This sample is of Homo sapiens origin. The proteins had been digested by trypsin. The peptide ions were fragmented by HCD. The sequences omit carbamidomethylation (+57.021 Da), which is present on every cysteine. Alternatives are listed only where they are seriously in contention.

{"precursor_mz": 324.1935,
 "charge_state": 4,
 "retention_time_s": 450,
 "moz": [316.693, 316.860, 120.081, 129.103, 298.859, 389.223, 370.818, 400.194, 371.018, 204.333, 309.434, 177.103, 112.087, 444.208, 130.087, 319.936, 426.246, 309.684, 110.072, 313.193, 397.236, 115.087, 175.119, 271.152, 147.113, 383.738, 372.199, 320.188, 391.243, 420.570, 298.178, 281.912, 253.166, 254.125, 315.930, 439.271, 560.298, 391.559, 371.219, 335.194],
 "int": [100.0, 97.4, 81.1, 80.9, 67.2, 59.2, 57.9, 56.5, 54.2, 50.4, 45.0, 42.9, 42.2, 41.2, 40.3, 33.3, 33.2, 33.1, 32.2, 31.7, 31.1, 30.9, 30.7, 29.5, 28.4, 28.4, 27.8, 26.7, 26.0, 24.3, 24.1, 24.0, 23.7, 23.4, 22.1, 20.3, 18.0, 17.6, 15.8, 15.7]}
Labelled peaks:
y1-H2O: 129.103
y7+++: 298.859
b3: 400.194
R-NH3 immonium: 112.087
y1-NH3: 130.087
p-NH3++++: 319.936
y5++: 313.193
b2: 271.152
y1: 147.113
a3: 372.199
p-NH3++++ 13C: 320.188
y6++: 391.243
b2-NH3: 254.125
y7-NH3++: 439.271
b5++: 335.194
Top hit: NRELRPQRPK
Chance of being right: 99%
Not ruled out: none
Explained intensity: 35%
Bonds covered: 5 of 9
Species: Homo sapiens
Neutral mass: 1292.745 Da